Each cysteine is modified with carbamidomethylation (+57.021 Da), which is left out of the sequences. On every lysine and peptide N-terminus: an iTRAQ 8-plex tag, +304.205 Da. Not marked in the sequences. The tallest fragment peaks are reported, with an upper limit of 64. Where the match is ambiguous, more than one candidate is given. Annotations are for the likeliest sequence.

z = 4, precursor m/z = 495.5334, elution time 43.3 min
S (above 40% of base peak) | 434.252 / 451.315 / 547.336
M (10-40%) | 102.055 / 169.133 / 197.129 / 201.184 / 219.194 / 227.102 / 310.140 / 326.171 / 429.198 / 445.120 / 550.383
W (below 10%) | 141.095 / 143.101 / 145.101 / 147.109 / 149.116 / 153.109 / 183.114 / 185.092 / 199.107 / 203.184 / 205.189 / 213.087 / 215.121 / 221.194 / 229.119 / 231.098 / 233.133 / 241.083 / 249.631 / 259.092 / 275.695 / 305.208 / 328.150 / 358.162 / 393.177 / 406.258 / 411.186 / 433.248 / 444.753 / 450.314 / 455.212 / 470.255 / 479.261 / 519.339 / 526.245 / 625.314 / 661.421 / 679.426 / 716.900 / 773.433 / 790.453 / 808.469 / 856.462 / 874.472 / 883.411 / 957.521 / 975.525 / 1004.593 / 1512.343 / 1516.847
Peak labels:
m/z 451.315: y1+
m/z 550.383: y2+
m/z 275.695: y2++
m/z 679.426: y3+
m/z 808.469: y4+
m/z 1004.593: y6+
m/z 716.900: y10++
m/z 434.252: b1+
m/z 547.336: b2+
m/z 773.433: b4+
m/z 874.472: b5+
m/z 975.525: b6+
m/z 661.421: y3-H2O+
m/z 790.453: y4-H2O+
m/z 856.462: b5-H2O+
m/z 957.521: b6-H2O+
m/z 406.258: a1+
m/z 519.339: a2+
m/z 169.133: internal-PV-CO
m/z 197.129: internal-PV
m/z 199.107: internal-TP
m/z 213.087: internal-ET-H2O
m/z 227.102: internal-PE
m/z 229.119: internal-VE
m/z 231.098: internal-ET
m/z 241.083: internal-EE-H2O
m/z 259.092: internal-EE
m/z 310.140: internal-PET-H2O
m/z 326.171: internal-PVE
m/z 328.150: internal-PET
m/z 358.162: internal-VEE
m/z 429.198: internal-PETT
m/z 455.212: internal-PVEE
m/z 526.245: internal-PETTP
m/z 625.314: internal-PETTPV
m/z 102.055: immonium E
m/z 305.208: intact tag
Rank 1: EIPETTPVEEVK
Conf.: high, 99%
Modified residues: only the fixed ones
Formula: C74[13C]14H147N19[15N]2O29
Calculated monoisotopic mass: 1978.1084 Da
Error: -2.0 ppm
Matched intensity: 75%
Backbone bonds with an ion: 9 of 11
Protein: La ribonucleoprotein 4 (Larp4, A0A8I6ABX4)
Residues: 201-212

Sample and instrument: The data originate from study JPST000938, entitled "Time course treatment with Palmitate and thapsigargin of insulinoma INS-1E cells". The sample originates from Rattus rattus. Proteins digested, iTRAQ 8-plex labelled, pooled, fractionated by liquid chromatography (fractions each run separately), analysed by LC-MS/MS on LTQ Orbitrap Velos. The proteins had been digested by trypsin. Fragmentation: HCD; instrument: LTQ Orbitrap Velos.